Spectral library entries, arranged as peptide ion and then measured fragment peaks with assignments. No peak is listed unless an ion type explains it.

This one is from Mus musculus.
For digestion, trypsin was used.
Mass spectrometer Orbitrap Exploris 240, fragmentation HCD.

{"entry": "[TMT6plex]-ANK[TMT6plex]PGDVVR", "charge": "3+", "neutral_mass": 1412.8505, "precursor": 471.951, "msms": [[112.085, 4.9, "immonium R-NH3"], [158.090, 7.5, "y1-NH3"], [171.147, 2.5, "int VV-CO"], [175.116, 45.9, "y1"], [199.141, 2.3, "int VV"], [230.166, 25.0, "intact tag"], [257.157, 4.8, "y2-NH3"], [270.104, 7.8, "int PGD"], [273.208, 3.5, "a1"], [274.183, 2.1, "y2"], [301.202, 5.3, "b1"], [369.171, 4.1, "int PGDV"], [373.250, 33.5, "y3"], [386.752, 15.4, "b3++"], [415.244, 5.9, "b2"], [463.788, 2.4, "b5++"], [500.303, 4.0, "y7++"], [521.300, 100.0, "b6++"], [545.296, 3.4, "y5"], [557.322, 4.2, "y8++"], [570.834, 14.9, "b7++"], [625.320, 4.0, "y6-NH3"], [642.346, 21.4, "y6"]]}
How sure: 99%

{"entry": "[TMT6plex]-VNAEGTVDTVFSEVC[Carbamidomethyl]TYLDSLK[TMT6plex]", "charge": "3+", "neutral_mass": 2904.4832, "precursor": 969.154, "msms": [[120.079, 27.7, "immonium F"], [136.074, 13.0, "immonium Y"], [189.084, 23.4, "int DT-CO"], [217.078, 12.5, "int DT"], [230.166, 58.3, "intact tag"], [247.140, 12.2, "int VF"], [262.082, 15.7, "int C[Carbamidomethyl]T"], [298.134, 11.5, "int TVD-H2O"], [316.145, 16.6, "int TVD"], [376.270, 81.6, "y1"], [489.352, 26.6, "y2"], [514.310, 17.7, "b3"], [576.382, 100.0, "y3"], [643.351, 50.8, "b4"], [673.394, 11.5, "y4-H2O"], [691.407, 73.6, "y4"], [700.369, 19.5, "b5"], [783.406, 22.2, "b6-H2O"], [801.416, 96.7, "b6"], [804.489, 56.4, "y5"], [872.490, 23.1, "a7"], [882.472, 19.0, "b7-H2O"], [900.484, 81.4, "b7"], [967.548, 32.0, "y6"], [1015.508, 41.4, "b8"], [1098.546, 22.7, "b9-H2O"], [1116.556, 56.4, "b9"], [1215.625, 38.3, "b10"], [1228.630, 20.1, "y8"]]}
How sure: 99%

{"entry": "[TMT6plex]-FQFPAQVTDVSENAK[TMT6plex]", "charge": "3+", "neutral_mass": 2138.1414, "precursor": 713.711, "msms": [[120.079, 16.7, "immonium F"], [141.100, 4.8, "int PA-CO"], [169.095, 8.5, "int PA"], [183.110, 5.6, "int VT-H2O"], [187.105, 6.8, "int VS"], [189.084, 5.7, "int TD-CO"], [199.068, 1.9, "int TD-H2O"], [201.120, 2.4, "int VT"], [217.079, 9.6, "int TD"], [230.166, 29.2, "intact tag"], [297.151, 19.9, "int PAQ"], [298.135, 4.5, "int VTD-H2O"], [316.146, 3.2, "int VTD"], [376.270, 30.4, "y1"], [377.233, 11.1, "b1"], [447.306, 23.9, "y2"], [477.295, 3.7, "a2"], [505.289, 50.6, "b2"], [544.321, 5.2, "y3-NH3"], [561.347, 30.9, "y3"], [612.290, 2.0, "int PAQVTD"], [624.361, 22.6, "a3"], [652.356, 100.0, "b3"], [672.378, 3.0, "y4-H2O"], [673.361, 3.0, "y4-NH3"], [690.387, 17.4, "y4"], [749.405, 3.8, "b4"], [759.409, 2.9, "y5-H2O"], [760.391, 4.0, "y5-NH3"], [777.418, 41.2, "y5"], [792.447, 7.1, "a5"], [820.442, 37.1, "b5"], [876.485, 7.5, "y6"], [920.503, 8.6, "a6"], [921.507, 9.6, "a6 isotope"], [948.498, 31.8, "b6"], [974.488, 2.4, "y7-NH3"], [991.507, 5.3, "y7"], [1047.567, 3.1, "b7"], [1092.557, 5.1, "y8"], [1093.560, 6.6, "y8 isotope"], [1263.635, 5.4, "b9"], [1264.639, 6.7, "b9 isotope"]]}
How sure: 99%

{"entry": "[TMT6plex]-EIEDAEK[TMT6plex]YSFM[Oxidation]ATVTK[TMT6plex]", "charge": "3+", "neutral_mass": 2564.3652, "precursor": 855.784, "msms": [[120.079, 4.1, "immonium F"], [230.166, 68.2, "intact tag"], [331.213, 10.6, "a1"], [359.207, 31.4, "b1"], [376.270, 31.8, "y1"], [444.295, 5.1, "a2"], [460.290, 4.1, "y2-NH3"], [472.290, 14.8, "b2"], [477.316, 31.5, "y2"], [576.383, 22.5, "y3"], [601.330, 13.0, "b3"], [637.346, 18.9, "b7++"], [677.429, 14.9, "y4"], [716.355, 50.1, "b4"], [718.874, 10.3, "b8++"], [748.464, 25.7, "y5"], [762.391, 18.6, "b9++"], [787.391, 8.0, "b5"], [831.500, 15.7, "y6-CH4SO"], [834.450, 42.7, "parent-CH4SO+++"], [834.784, 100.0, "parent-CH4SO+++ isotope"], [835.923, 9.9, "b10++"], [888.435, 6.4, "a6"], [916.430, 21.0, "b6"], [978.565, 10.3, "y7-CH4SO"], [1065.597, 11.8, "y8-CH4SO"], [1228.658, 10.6, "y9-CH4SO"]]}
How sure: 99%

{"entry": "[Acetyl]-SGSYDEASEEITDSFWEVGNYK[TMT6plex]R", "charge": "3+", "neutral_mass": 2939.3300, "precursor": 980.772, "msms": [[120.079, 31.7, "immonium F"], [136.074, 100.0, "immonium Y"], [159.089, 17.3, "immonium W"], [169.058, 24.3, "b2-H2O"], [175.116, 25.7, "y1"], [215.136, 10.7, "int IT"], [217.078, 29.0, "int SE"], [223.104, 9.8, "int SY-CO"], [230.166, 66.8, "intact tag"], [245.073, 24.6, "int DE"], [246.104, 22.9, "a3"], [251.099, 15.5, "int SY"], [256.089, 47.0, "b3-H2O"], [259.088, 8.9, "int EE"], [274.099, 50.5, "b3"], [279.093, 17.0, "int YD"], [304.109, 8.4, "int TDS"], [316.108, 13.0, "int DEA"], [346.119, 25.9, "int SEE"], [366.123, 13.8, "int SYD"], [408.133, 18.1, "int YDE"], [419.150, 27.7, "b4-H2O"], [423.145, 25.2, "int GSYD"], [433.749, 19.6, "y5++"], [483.282, 17.9, "y6++"], [534.174, 26.8, "b5-H2O"], [552.184, 20.2, "b5"], [640.840, 25.2, "y8++"], [663.214, 9.2, "b6-H2O"], [681.222, 9.4, "b6"], [757.888, 63.9, "y10++"], [792.444, 9.9, "y4-NH3"], [815.403, 34.5, "y11++"], [849.463, 24.2, "y5-NH3"], [865.926, 30.5, "y12++"], [866.491, 29.2, "y5"], [922.466, 20.4, "y13++"], [965.558, 23.9, "y6"], [986.980, 14.9, "y14++"], [1077.571, 9.6, "y7-NH3"], [1094.598, 22.1, "y7"], [1095.022, 12.8, "y16++"], [1280.670, 24.4, "y8"], [1514.776, 11.1, "y10"], [1515.777, 13.6, "y10 isotope"], [1629.802, 8.4, "y11"], [1730.840, 15.9, "y12"], [1731.851, 19.4, "y12 isotope"]]}
How sure: 99%